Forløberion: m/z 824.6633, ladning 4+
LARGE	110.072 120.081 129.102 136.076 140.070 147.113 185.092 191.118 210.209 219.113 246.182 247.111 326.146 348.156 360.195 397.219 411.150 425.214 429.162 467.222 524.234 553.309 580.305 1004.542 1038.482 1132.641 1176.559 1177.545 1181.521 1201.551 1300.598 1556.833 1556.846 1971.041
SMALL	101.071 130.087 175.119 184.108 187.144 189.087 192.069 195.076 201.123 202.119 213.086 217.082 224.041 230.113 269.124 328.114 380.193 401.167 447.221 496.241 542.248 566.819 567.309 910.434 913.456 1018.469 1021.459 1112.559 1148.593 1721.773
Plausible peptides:
  QTDTIYFTSHMDTVVPGNGVKPVVENGYVK, probability 90%
PTMs: none
Chemical formula: C147H227N37O47S
Calculated mass: 3294.6231 Da
Precursor mass error: +0.3 ppm
Matched intensity: 49%
Cleavages seen: 8 of 29
Protein match: Uncharacterized protein YqjE (yqjE, P54542)
Residues: 67-96
Measured neutral mass: 3294.624 Da
Order not shown by the fragments: Q1-T2, D3-M11, D12-V15, P16-V20, P22-E25, N26-Y28
Identified fragments: 101.071 (a1), 110.072 (imm H), 120.081 (imm F), 129.102 (y1-H2O), 130.087 (y1-NH3), 136.076 (imm Y), 147.113 (y1), 202.119 (a2), 213.086 (b2-NH3), 230.113 (b2), 246.182 (y2), 269.124 (int PGN), 326.146 (int TSH), 328.114 (b3-NH3), 425.214 (int PGNGV), 429.162 (b4-NH3), 542.248 (b5-NH3), 553.309 (int PGNGVK), 566.819 (y10++), 580.305 (y5), 1004.542 (y9), 1132.641 (y10), 1556.846 (y15), 1721.773 (b15-H2O), 1971.041 (y19)

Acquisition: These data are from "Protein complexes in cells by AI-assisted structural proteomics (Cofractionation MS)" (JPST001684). Sample source (organism): Bacillus subtilis subsp. subtilis str. 168. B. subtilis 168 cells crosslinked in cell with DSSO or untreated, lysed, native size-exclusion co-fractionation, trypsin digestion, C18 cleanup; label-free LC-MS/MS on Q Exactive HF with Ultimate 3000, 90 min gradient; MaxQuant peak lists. The sample: strain: 168. Protease: trypsin.